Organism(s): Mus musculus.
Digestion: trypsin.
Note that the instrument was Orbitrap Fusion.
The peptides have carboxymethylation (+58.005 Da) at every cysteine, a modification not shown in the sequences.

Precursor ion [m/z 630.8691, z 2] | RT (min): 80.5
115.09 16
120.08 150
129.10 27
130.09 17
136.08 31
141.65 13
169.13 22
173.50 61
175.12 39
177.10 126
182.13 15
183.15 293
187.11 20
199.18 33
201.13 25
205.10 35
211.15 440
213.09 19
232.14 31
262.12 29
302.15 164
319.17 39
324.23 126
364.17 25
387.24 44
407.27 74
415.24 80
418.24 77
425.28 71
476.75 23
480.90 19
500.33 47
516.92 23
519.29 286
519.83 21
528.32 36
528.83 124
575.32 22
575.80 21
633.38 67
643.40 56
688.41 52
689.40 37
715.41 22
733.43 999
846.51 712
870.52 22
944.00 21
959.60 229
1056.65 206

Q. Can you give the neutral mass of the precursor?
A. 1259.724 Da, from (m/z − 1.00728) × 2.

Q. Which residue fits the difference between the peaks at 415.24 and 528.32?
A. Observed difference: 113.08. Matching residue: leucine or isoleucine (L/I). Residue mass: 113.08.

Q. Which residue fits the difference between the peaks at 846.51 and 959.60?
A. The residue mass of leucine or isoleucine (L/I) is 113.08, which matches the gap of 113.09.

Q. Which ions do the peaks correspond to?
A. 175.12 y1; 232.14 y2; 319.17 y3; 418.24 y4; 519.29 y5; 733.43 y7; 846.51 y8; 959.60 y9; 1056.65 y10; 528.83 y10 2+; 205.10 b2; 302.15 b3; 415.24 b4; 528.32 b5; 715.41 y7-H2O; 519.83 y10-H2O 2+; 177.10 a2; 387.24 a4; 500.33 a5; 183.15 int PL-CO; 187.11 int VS; 201.13 int TV; 211.15 int PL; 324.23 int PLI; 425.28 int PLIT; 120.08 imm. F

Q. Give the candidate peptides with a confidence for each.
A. GFPLITITVSGR
Certainty: 0.99

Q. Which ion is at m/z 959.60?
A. The signal at m/z 959.60 corresponds to y9, namely the last 9 residues (LITITVSGR), charge 1+.